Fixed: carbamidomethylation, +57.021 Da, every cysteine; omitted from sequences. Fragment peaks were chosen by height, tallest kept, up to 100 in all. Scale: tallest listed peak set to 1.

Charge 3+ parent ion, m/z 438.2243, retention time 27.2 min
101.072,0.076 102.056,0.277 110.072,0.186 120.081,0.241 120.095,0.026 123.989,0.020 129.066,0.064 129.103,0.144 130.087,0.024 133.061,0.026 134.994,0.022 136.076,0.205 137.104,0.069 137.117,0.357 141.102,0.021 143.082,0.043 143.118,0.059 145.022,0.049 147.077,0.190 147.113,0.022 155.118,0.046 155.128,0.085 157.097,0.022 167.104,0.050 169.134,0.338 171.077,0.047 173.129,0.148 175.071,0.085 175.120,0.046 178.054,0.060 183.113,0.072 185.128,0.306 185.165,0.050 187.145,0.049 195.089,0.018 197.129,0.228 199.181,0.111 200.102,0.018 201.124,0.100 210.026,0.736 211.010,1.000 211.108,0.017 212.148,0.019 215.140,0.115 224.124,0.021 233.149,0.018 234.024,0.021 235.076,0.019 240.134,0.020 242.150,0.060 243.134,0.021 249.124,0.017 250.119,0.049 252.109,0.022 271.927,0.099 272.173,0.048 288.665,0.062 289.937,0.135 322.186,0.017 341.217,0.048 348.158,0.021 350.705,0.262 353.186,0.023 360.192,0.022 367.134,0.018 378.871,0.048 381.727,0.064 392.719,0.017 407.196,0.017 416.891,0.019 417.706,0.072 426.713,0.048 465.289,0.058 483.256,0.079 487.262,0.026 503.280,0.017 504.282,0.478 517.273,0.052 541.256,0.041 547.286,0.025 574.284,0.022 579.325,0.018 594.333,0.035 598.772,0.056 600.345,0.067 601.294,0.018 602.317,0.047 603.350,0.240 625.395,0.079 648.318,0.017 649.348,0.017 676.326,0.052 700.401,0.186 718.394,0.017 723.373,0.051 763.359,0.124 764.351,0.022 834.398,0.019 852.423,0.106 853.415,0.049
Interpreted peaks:
y1 +R[Label:13C(6)15N(4)]	185.128
y4 +GSK[Label:13C(6)15N(2)]	465.289
y4(2+)	233.149
y5 +E	594.333
y6 +E	723.373
y7 +E	852.423
y7(2+)	426.713
y8(2+) +I	483.256
b2 +M[Oxidation]S	235.076
b3 +L	348.158
y5-18(2+)	288.665
y6-18(2+)	353.186
y7-18(2+)	417.706
b2-64	171.077
p-64(3+)	416.891
immonium E	102.056
Putative IDs:
  M[Oxidation]SLIEEEGSK[Label:13C(6)15N(2)]R[Label:13C(6)15N(4)] (likely, 70%)
Neutral mass: 1311.651 Da

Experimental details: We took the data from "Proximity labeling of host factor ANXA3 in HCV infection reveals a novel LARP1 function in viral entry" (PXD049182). Sample details: organism: Homo sapiens; hepatitis C virus; strain: Huh7.5; material: cell lysate streptavidin pull-down; extract: biotinylated proteins, streptavidin enrichment, in-gel trypsin digest. The peptides come from proteins digested with trypsin. The instrument in this experiment was Q Exactive; ions were fragmented by HCD.